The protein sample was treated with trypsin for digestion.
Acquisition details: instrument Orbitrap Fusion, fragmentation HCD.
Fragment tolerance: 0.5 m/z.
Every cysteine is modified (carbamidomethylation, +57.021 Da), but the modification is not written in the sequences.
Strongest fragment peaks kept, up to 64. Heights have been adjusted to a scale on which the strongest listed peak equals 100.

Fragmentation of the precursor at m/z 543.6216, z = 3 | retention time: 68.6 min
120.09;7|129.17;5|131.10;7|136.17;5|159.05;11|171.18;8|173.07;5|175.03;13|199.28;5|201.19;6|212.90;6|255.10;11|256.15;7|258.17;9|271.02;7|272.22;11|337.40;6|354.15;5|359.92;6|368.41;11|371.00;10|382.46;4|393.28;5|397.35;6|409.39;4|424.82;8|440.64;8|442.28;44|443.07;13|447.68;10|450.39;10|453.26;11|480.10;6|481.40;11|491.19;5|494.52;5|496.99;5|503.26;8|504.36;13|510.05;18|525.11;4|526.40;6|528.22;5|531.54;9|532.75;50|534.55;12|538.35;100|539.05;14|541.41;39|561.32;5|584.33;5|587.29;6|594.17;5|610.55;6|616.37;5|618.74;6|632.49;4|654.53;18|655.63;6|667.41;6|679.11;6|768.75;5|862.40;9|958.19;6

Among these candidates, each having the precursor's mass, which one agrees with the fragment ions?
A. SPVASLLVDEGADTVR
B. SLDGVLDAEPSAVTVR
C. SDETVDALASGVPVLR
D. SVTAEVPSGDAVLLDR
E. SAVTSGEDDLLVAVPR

E

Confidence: 0.99
Peak identities:
131.10: a(2)
159.05: b(2)
175.03: y(1)
255.10: y(2)-17
258.17: b(3)
272.22: y(2)
442.28: y(4)
503.26: b(6)
541.41: y(5)
654.53: y(6)
655.63: y(6)+i
862.40: b(9)